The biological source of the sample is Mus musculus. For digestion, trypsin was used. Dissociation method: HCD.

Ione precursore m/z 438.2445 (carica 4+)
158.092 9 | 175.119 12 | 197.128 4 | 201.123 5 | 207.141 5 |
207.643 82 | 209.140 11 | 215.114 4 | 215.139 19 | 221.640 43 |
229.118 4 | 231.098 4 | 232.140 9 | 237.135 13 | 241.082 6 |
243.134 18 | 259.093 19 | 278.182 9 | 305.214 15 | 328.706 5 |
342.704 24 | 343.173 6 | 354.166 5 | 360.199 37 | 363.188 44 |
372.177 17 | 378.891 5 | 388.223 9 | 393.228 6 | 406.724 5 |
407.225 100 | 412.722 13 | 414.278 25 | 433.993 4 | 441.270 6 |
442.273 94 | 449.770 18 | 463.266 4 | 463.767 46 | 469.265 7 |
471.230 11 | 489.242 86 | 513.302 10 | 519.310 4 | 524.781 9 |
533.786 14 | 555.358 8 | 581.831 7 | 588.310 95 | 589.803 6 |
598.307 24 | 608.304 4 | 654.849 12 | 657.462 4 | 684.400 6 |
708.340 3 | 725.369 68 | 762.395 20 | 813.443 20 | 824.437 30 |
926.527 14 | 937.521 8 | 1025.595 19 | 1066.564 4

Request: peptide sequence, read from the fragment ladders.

A precursor at m/z 438.2445 with charge 4+ means a neutral mass of 1748.949 Da.

y ions read from the C-terminal end; the starting point is water plus a proton (19.018):
y1 175.119: +156.101 = R
y2 232.140: +57.021 = G
y3 360.199: +128.059 = Q
y4 489.242: +129.043 = E
y5 588.310: +99.068 = V
y6 725.369: +137.059 = H
y7 824.437: +99.068 = V
y8 937.521: +113.084 = L/I
y9 1066.564: +129.043 = E
Taking the last y ion from MH+ leaves 683.39 = a gap of unknown composition

b ions: N-terminus first, starting mass one proton (1.007):
b1 442.273: +441.266 = H with the terminal +304.21
b2 555.358: +113.085 = L/I
b3 684.400: +129.042 = E
b4 813.443: +129.043 = E
b5 926.527: +113.084 = L/I
b6 1025.595: +99.068 = V

Record: peptide [TMTpro]-HLEEIVHVEQGR, matched; mass 1748.949 Da, calculated. The steps do not tell L from I, so the letters chosen there are not shown by the ladders.

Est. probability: 0.99
Fragment annotation:
m/z 407.23: b4^2+
m/z 588.31: y5
m/z 442.27: b1
m/z 489.24: y4
m/z 725.37: y6
m/z 463.77: b5^2+
m/z 363.19: y6^2+
m/z 221.64: b1^2+
m/z 360.20: y3
m/z 824.44: y7
m/z 414.28: a1
m/z 342.70: b3^2+
m/z 598.31: y10^2+
m/z 813.44: b4
m/z 215.14: internal LE-CO
m/z 1025.60: b6
m/z 259.09: internal EE
m/z 243.13: internal LE
m/z 372.18: internal LEE
m/z 305.21: intact tag
m/z 926.53: b5
m/z 533.79: y9^2+
m/z 237.14: internal VH
m/z 412.72: y7^2+
m/z 175.12: y1
m/z 654.85: y11^2+
m/z 209.14: internal VH-CO
m/z 471.23: y4-H2O
m/z 513.30: b6^2+
m/z 524.78: y9-H2O^2+
m/z 158.09: y1-NH3
m/z 232.14: y2
m/z 388.22: b7^3+
m/z 278.18: b2^2+
m/z 555.36: b2
m/z 937.52: y8
m/z 469.27: y8^2+
m/z 581.83: b7^2+
m/z 241.08: internal EE-H2O
m/z 343.17: y3-NH3
m/z 684.40: b3
m/z 201.12: internal VE-CO
m/z 354.17: internal LEE-H2O
m/z 1066.56: y9
m/z 215.11: y2-NH3
m/z 231.10: internal EE-CO
m/z 229.12: internal VE
m/z 433.99: prec-NH3^4+
m/z 708.34: y6-NH3